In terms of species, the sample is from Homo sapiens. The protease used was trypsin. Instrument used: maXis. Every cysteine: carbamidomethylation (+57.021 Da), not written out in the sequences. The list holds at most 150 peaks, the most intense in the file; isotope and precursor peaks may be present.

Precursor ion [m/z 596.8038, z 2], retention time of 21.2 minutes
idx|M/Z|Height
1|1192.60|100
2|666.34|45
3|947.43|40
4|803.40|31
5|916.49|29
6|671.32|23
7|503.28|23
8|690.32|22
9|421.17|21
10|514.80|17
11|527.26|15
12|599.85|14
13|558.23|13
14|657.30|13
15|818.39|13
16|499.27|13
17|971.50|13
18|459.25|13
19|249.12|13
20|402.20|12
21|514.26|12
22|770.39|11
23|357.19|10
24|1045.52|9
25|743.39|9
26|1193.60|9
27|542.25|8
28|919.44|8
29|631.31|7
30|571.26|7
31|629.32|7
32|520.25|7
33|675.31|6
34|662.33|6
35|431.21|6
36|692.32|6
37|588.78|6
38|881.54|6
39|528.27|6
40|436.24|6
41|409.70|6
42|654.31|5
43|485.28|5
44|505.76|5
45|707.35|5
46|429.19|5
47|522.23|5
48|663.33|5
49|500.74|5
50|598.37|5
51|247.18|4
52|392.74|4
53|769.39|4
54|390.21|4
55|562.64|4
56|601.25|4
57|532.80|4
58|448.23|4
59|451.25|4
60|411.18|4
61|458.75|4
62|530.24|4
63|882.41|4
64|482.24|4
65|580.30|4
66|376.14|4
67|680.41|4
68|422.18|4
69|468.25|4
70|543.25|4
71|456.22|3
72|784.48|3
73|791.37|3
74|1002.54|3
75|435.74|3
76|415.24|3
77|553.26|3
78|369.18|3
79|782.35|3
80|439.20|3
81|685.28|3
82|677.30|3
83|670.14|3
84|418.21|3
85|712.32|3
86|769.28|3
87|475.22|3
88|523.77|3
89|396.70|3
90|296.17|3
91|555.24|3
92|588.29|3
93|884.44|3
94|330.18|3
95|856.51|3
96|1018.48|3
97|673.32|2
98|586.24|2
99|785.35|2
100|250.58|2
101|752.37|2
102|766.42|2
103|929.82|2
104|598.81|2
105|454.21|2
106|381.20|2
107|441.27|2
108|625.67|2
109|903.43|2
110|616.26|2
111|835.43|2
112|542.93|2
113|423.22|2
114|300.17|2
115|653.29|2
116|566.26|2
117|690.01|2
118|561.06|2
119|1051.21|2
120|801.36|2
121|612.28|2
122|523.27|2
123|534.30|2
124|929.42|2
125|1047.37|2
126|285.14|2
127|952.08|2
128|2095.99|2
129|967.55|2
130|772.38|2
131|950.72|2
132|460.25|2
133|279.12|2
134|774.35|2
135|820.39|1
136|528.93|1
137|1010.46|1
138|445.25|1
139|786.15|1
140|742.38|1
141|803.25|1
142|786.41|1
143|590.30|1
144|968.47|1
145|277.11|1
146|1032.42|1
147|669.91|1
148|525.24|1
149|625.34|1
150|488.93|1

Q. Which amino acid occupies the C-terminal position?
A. Lysine [K].

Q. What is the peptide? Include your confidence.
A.
1. FELHYQEVK (confident, 99%)

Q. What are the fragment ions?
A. 503.28: y4 | 666.34: y5 | 803.40: y6 | 402.20: y6^2+ | 916.49: y7 | 458.75: y7^2+ | 1045.52: y8 | 523.27: y8^2+ | 390.21: b3 | 527.26: b4 | 690.32: b5 | 818.39: b6 | 409.70: b6^2+ | 947.43: b7 | 485.28: y4-18 | 514.26: y8-18^2+ | 801.36: b6-17 | 929.42: b7-18 | 249.12: a2 | 919.44: a7 | 588.29: precursor-17^2+ | 1192.60: precursor | 421.17: YQE internal | 429.19: HYQ internal | 558.23: HYQE internal | 528.27: b4 isotope | 1193.60: precursor isotope

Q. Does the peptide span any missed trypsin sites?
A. No missed sites.